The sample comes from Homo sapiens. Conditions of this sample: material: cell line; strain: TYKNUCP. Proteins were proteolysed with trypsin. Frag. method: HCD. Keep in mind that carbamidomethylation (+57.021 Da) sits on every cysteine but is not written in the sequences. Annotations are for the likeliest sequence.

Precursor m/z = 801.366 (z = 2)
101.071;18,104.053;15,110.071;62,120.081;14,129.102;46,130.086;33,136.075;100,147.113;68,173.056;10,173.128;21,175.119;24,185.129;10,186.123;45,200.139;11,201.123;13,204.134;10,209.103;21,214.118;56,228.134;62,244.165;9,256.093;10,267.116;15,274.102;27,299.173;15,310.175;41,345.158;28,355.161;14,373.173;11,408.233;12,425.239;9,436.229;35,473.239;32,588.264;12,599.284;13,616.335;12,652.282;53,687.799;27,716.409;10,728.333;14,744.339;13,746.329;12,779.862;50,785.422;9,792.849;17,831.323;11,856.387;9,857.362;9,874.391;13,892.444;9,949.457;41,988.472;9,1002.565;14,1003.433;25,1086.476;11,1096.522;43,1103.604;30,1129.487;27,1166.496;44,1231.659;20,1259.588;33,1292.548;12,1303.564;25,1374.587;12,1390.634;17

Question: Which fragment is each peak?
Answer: 147.113 = y1 +K; 310.175 = y2 +Y; 473.239 = y3 +Y; 588.264 = y4 +D; 746.329 = y6 +SA; 874.391 = y7 +Q; 1003.433 = y8 +E; 1166.496 = y9 +Y; 1303.564 = y10 +H; 652.282 = y10(2+); 1374.587 = y11 +A; 687.799 = y11(2+); 744.339 = y12(2+) +I; 228.134 = b2 +[+43.0058]-AI; 299.173 = b3 +A; 436.229 = b4 +H; 728.333 = b6 +YE; 856.387 = b7 +Q; 1129.487 = b10 +SAD; 1292.548 = b11 +Y; 129.102 = y1-18; 130.086 = y1-17; 857.362 = y7-17; 200.139 = a2; 408.233 = a4; 792.849 = p-17(2+); 185.129 = int(IA); 209.103 = int(AH); 256.093 = int(SAD-18); 274.102 = int(SAD); 101.071 = Q immonium; 110.071 = H immonium; 136.075 = Y immonium

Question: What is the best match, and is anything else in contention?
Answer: [+43.0058]-AIAHYEQSADYYK [high]

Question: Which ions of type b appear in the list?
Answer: b2, b3, b4, b6, b7, b10 and b11.

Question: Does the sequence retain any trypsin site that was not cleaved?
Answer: It has none.